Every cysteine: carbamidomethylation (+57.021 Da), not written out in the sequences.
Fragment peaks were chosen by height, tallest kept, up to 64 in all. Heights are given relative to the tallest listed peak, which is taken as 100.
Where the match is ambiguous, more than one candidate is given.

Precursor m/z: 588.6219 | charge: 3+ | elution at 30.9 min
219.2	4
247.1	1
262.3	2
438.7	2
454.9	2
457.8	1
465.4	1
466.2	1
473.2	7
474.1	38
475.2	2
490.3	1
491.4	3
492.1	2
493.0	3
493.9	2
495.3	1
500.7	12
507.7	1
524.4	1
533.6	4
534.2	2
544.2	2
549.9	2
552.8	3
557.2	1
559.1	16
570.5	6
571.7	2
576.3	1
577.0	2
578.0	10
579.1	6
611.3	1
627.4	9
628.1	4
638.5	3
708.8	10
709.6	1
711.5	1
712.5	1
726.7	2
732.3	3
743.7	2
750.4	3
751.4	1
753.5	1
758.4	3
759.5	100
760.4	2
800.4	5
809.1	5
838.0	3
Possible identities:
* FVTYVGCIADDRYGK: very high
Modified residues: only the fixed ones
Elemental formula: C79H118N20O24S
Precursor mass error: +5.1 ppm
Intensity explained: 50%
Backbone bonds with an ion: 5 of 14
Residues whose order the peaks leave open: F1-V2, G6-D10, D11-K15
Peak labels:
| m/z | ion |
|---|---|
| 219.2 | a2 |
| 500.7 | y13-H2O(3+) |
| 578.0 | y10(2+) |
| 627.4 | y11(2+) |
| 638.5 | y5 |
| 708.8 | y12(2+) |
| 750.4 | y13-H2O(2+) |
| 759.5 | y13(2+) |

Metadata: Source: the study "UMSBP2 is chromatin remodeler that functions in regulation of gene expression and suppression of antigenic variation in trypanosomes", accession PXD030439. The analysed material came from Trypanosoma brucei. Sample details: material: cell lysate; treatment: affinity pull-down with TbUMSBP2 bait; extract: high-salt eluate, SDS-PAGE gel band, tryptic digest. The enzyme used for digestion was trypsin. Precursors were fragmented using CID; instrument: LTQ Orbitrap. The fragment scans are low resolution (about ±0.5 m/z).